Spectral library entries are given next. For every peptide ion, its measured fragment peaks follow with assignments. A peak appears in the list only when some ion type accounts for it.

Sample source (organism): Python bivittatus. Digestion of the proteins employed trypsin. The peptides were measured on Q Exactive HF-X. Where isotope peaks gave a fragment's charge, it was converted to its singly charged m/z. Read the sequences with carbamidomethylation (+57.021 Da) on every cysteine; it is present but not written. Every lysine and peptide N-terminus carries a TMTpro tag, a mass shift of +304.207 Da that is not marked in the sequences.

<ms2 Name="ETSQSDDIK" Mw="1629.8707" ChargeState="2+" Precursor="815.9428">
<MZ>1630.88 1067.48 564.40 451.32 434.26 679.43 952.45 1180.56 881.49 750.40 1197.63 305.21 535.30 1096.58 622.34 794.46 837.43 406.26 1009.55 1049.47 722.40 732.38 1152.57</MZ>
<relInt>100 26 21 20 14 12 11 9 7 6 6 6 5 4 4 3 3 2 2 2 2 1 1</relInt>
<assignment>"p" "b7" "y2" "y1" "b1" "y3" "b6" "b8" "y5" "b4" "y8" "intact tag" "b2" "y7" "b3" "y4" "b5" "a1" "y6" "b7-H2O" "a4" "b4-H2O" "a8"</assignment>
</ms2>
ID confidence: confident

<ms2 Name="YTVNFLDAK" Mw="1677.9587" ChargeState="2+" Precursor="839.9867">
<MZ>1678.96 522.36 451.32 468.28 1157.62 305.21 782.44 569.33 929.51 637.38 668.39 1011.58 440.28 750.47 1042.59 897.54 1211.70 120.08 901.51 1228.65 136.08 640.40 650.38 551.31</MZ>
<relInt>100 91 72 62 55 47 44 42 40 36 29 27 23 20 20 20 16 15 14 12 11 10 9 8</relInt>
<assignment>"p" "y2" "y1" "b1" "b7" "intact tag" "b4" "b2" "b5" "y3" "b3" "y6" "a1" "y4" "b6" "y5" "y8" "imm. F" "a5" "b8" "imm. Y" "a3" "b3-H2O" "b2-H2O"</assignment>
</ms2>
ID confidence: confident

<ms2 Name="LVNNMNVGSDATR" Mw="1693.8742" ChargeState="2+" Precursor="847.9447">
<MZ>1694.88 347.20 418.30 1277.59 175.12 1178.52 517.37 390.30 305.21 745.45 990.54 606.28 1089.60 876.49 1064.48 1348.69 631.41 819.40 950.44 705.35 259.14 802.37 838.94 158.09 1161.49</MZ>
<relInt>100 24 18 11 9 8 7 7 6 5 5 4 4 4 3 3 3 3 3 3 2 2 2 2 2</relInt>
<assignment>"p" "y3" "b1" "y12" "y1" "y11" "b2" "a1" "intact tag" "b4" "b6" "y6" "b7" "b5" "y10" "b10" "b3" "y8" "y9" "y7" "y2-NH3" "y8-NH3" "p-H2O²⁺" "y1-NH3" "y11-NH3"</assignment>
</ms2>
ID confidence: confident

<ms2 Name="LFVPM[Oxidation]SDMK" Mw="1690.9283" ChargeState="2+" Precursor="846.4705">
<MZ>964.51 565.37 664.44 418.30 1028.51 582.36 451.32 636.44 305.21 390.30 784.42 537.37 1210.65 1063.58 1046.59 697.39 1274.64 1127.58 867.46</MZ>
<relInt>100 84 78 57 35 28 27 24 23 19 12 12 12 11 7 6 4 4 4</relInt>
<assignment>"y6-CH4SO" "b2" "b3" "b1" "y6" "y2" "y1" "a3" "intact tag" "a1" "y4" "a2" "y8-CH4SO" "y7-CH4SO" "b7-CH4SO" "y3" "y8" "y7" "y5-CH4SO"</assignment>
</ms2>
ID confidence: confident

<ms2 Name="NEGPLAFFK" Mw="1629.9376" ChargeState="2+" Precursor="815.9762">
<MZ>1630.95 451.32 886.50 745.46 598.39 1033.56 548.30 1083.65 305.21 605.32 419.26 1026.63 1180.63 120.08 1212.70 520.31 858.50 1005.57 806.97</MZ>
<relInt>100 19 16 14 14 11 10 9 9 9 8 7 7 5 4 3 2 2 2</relInt>
<assignment>"p" "y1" "b6" "y3" "y2" "b7" "b2" "y7" "intact tag" "b3" "b1" "y6" "b8" "imm. F" "y8" "a2" "a6" "a7" "p-H2O²⁺"</assignment>
</ms2>
ID confidence: confident

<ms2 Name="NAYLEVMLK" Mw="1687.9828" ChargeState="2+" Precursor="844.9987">
<MZ>1688.99 895.49 451.32 994.55 653.36 695.45 1125.59 766.44 419.26 490.29 564.40 794.51 923.56 305.21 1036.64 1238.68 625.36 1199.70 462.30 1270.74 867.49 738.45 966.56 391.26 136.08</MZ>
<relInt>100 57 46 46 37 33 32 31 28 26 25 21 16 16 16 14 11 9 8 6 6 5 4 4 3</relInt>
<assignment>"p" "b5" "y1" "b6" "b3" "y3" "b7" "b4" "b1" "b2" "y2" "y4" "y5" "intact tag" "y6" "b8" "a3" "y7" "a2" "y8" "a5" "a4" "a6" "a1" "imm. Y"</assignment>
</ms2>
ID confidence: confident